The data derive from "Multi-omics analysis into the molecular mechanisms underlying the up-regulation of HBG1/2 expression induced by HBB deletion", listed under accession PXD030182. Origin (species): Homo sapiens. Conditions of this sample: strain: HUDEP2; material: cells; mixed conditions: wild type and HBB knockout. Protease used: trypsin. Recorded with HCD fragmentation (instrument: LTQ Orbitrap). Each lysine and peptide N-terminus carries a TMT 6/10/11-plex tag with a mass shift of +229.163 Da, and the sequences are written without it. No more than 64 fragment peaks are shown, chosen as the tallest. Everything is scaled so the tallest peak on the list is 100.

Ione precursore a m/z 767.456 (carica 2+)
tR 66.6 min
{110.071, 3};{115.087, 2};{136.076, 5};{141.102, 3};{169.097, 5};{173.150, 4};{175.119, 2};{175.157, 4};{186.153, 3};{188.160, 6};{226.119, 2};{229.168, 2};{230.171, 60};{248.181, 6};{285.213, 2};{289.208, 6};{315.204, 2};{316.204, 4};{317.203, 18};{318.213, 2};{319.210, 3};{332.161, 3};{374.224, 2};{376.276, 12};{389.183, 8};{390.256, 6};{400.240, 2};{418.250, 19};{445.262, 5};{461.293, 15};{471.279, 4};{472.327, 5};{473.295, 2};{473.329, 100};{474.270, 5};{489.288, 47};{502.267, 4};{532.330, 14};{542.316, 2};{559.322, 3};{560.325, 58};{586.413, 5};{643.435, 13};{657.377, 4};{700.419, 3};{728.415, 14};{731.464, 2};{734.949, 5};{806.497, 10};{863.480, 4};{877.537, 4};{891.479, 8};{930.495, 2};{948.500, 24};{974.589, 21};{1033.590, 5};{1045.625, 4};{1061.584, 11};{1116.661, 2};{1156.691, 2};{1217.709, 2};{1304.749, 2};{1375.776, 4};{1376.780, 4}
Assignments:
- 376.28: y1
- 473.33: y2
- 586.41: y3
- 643.44: y4
- 806.50: y5
- 877.54: y6
- 974.59: y7
- 1045.63: y8
- 1116.66: y9
- 1217.71: y10
- 317.20: b1
- 418.25: b2
- 489.29: b3
- 560.33: b4
- 657.38: b5
- 728.42: b6
- 891.48: b7
- 948.50: b8
- 1061.58: b9
- 400.24: b2-H2O
- 471.28: b3-H2O
- 542.32: b4-H2O
- 930.50: b8-H2O
- 289.21: a1
- 390.26: a2
- 461.29: a3
- 532.33: a4
- 700.42: a6
- 863.48: a7
- 1033.59: a9
- 141.10: int(AP-CO)
- 169.10: int(AP)
- 332.16: int(PAY)
- 389.18: int(PAYG)
- 502.27: int(PAYGL)
- 136.08: imm(Y)
- 230.17: tag ion
Best hit: STAAPAYGLPK (near certain, 99%)
Calculated mass: 1532.8968 Da | Cleavages seen: 10 of 10 | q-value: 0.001 | Measured neutral mass: 1532.897 Da | Residues whose order the peaks leave open: none